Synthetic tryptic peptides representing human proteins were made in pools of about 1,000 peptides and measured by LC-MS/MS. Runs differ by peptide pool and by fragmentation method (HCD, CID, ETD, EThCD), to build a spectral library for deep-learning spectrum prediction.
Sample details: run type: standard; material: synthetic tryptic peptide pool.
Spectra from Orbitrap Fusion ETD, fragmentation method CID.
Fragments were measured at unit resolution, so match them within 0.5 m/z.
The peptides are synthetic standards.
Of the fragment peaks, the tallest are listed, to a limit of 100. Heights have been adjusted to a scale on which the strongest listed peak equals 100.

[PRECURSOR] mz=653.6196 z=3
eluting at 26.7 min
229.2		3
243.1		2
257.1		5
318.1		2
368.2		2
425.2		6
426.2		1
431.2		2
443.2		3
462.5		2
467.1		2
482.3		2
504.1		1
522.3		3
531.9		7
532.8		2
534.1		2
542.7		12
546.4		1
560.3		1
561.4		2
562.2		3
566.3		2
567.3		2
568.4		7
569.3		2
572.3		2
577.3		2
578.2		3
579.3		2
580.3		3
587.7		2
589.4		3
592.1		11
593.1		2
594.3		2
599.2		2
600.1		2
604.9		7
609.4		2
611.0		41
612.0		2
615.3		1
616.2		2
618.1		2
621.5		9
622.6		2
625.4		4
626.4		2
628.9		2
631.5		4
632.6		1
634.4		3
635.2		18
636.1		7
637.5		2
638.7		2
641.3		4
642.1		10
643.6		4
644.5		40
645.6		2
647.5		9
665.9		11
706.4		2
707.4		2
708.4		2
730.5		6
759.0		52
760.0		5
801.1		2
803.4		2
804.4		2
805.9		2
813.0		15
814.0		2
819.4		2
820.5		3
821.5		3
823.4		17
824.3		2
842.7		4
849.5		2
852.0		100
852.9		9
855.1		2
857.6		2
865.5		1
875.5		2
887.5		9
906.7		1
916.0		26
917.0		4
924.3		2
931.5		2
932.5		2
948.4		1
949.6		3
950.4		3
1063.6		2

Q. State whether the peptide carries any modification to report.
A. Yes, specifically carbamidomethylation on C11 and carbamidomethylation on C14.

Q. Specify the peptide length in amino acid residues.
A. 19 amino acid residues.

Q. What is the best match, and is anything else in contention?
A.
- GAGAGEGEFVC[+57.0215]GEC[+57.0215]GKAFR (99%)

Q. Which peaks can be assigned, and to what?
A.
852.0,y15++
759.0,y13++
611.0,y17+++ or b13++
916.0,y17++
823.4,y14++
542.7,y9++
592.1,y10++ or y16+++
665.9,y11++
887.5,y16++
730.5,y12++
257.1,b4
443.2,b6
578.2,y5

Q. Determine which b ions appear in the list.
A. b4 and b6.

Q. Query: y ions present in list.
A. y5, y9, y11, y12, y13, y14, y15, y16 and y17.